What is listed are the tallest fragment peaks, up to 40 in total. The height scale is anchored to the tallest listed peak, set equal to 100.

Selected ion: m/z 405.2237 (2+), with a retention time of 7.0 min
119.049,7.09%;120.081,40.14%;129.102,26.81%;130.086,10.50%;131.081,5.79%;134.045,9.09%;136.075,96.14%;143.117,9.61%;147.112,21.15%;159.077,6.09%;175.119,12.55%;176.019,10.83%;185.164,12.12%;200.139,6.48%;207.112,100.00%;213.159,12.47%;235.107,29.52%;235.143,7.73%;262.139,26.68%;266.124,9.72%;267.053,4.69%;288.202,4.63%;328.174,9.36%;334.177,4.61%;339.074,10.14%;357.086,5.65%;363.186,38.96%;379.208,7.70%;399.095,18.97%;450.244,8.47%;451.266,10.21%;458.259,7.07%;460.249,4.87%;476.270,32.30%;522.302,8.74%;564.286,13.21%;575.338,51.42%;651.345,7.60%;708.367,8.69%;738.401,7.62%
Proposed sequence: AYVLTDK
Estimated confidence: 99%
Precursor mass error: -0.3 ppm; Share of listed intensity explained: 66%; Bonds covered: 6 of 6; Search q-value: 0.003; Neutral mass: 808.433 Da; Stretches of unproven order: none
Identified fragments: 129.102: y1-H2O, 130.086: y1-NH3, 136.075: imm. Y, 147.112: y1, 185.164: internal VL-CO, 207.112: a2, 213.159: internal VL, 235.107: b2, 262.139: y2, 334.177: b3, 363.186: y3, 458.259: y4-H2O, 476.270: y4, 575.338: y5, 738.401: y6

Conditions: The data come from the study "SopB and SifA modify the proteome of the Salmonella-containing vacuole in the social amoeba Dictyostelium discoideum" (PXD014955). Species in the dataset: Dictyostelium discoideum and Salmonella enterica subsp. enterica serovar Typhimurium str. 14028S. The sample: fraction: gel slice 3. The peptides result from digestion with trypsin. MS2 spectra: HCD, acquired on Q Exactive.